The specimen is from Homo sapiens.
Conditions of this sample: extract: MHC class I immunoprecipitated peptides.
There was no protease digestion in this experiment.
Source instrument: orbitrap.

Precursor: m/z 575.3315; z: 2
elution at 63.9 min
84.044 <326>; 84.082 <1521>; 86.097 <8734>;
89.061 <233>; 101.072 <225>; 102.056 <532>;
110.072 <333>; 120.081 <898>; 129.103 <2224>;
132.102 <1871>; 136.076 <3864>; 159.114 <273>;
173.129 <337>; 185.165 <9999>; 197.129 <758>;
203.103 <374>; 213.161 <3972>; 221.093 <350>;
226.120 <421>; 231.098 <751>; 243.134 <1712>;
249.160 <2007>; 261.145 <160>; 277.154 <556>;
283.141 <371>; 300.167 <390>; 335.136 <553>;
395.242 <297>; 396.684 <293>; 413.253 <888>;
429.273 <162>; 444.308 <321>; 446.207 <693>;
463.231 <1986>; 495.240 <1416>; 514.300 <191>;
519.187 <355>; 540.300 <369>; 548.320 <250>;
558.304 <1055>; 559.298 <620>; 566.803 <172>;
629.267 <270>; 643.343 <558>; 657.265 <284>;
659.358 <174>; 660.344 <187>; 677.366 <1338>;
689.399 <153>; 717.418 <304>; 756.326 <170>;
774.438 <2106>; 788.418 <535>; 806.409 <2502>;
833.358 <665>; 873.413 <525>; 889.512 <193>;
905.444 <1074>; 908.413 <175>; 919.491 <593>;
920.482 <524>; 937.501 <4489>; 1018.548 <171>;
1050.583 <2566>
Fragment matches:
ion	m/z
y1+ +L	132.102
y2+ +E	261.145
y6+	717.418
y7+ +G	774.438
y8+ +Y	937.501
y9+ +L	1050.583
b2+ +VL	213.161
b8+	889.512
y2-H2O+	243.134
y8-H2O+	919.491
y8-NH3+	920.482
a2+	185.165
internal TE-CO	203.103
internal YG	221.093
internal TE	231.098
internal LY-CO	249.160
internal LY	277.154
internal GNK	300.167
internal YGN	335.136
internal GNKI	413.253
internal YGNK	463.231
immonium E-H2O	84.044
immonium K-NH3	84.082
immonium L/I	86.097
immonium E	102.056
immonium Y	136.076
Candidate: VLYGNKITEL
Probability: 50%
Alternative assignments: VLYGNKITEI (confidence 50%)